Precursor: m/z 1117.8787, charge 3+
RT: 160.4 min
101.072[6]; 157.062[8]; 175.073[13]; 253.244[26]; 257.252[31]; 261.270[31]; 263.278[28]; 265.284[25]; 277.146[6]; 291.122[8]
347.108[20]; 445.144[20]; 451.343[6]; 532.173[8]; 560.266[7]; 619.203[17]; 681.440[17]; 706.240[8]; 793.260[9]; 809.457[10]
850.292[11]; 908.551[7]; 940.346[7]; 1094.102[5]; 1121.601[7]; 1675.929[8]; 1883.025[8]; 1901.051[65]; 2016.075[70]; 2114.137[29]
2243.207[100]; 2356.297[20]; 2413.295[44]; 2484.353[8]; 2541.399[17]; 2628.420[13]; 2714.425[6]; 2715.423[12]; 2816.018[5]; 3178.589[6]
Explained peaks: imm Q at 101.07; internal SS-H2O at 157.06; internal SS at 175.07; b4-H2O at 445.14; b5-H2O at 532.17; b6-H2O at 619.20; b7-H2O at 706.24; b8-H2O at 793.26; y4 at 809.46; b9-H2O at 850.29; y5 at 908.55; y11 at 1675.93; y13-H2O at 1883.03; y13 at 1901.05; y14 at 2016.08; y17 at 2243.21; y18 at 2356.30; y19 at 2413.30; y20 at 2484.35; y21 at 2541.40; y22 at 2628.42; y23 at 2715.42; y28 at 3178.59
Likeliest peptide: [+42.0106]-MDSSSSSSGAGLGAVDPQLQHFIEVETQK[+304.2071] (prob. 90%)
Modified residues: acetylation on the N-terminus and a TMTpro tag on K29; Mass error: -3.5 ppm; Cleavages seen: 13 of 28; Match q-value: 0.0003; Precursor neutral mass: 3350.614 Da; Order not shown by the fragments: D2-S6, G13-V15, P17-Q18, L19-E24, E26-K29

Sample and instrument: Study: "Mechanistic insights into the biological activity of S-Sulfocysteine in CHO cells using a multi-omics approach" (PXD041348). The sample was prepared from Cricetulus griseus. The sample: run type: fraction series; strain: CHO-K1 GS; material: cells; extract: tryptic peptides, high pH reversed-phase fraction; fraction: fraction 2. Peptides were generated by digestion with trypsin. MS used: timsTOF Pro.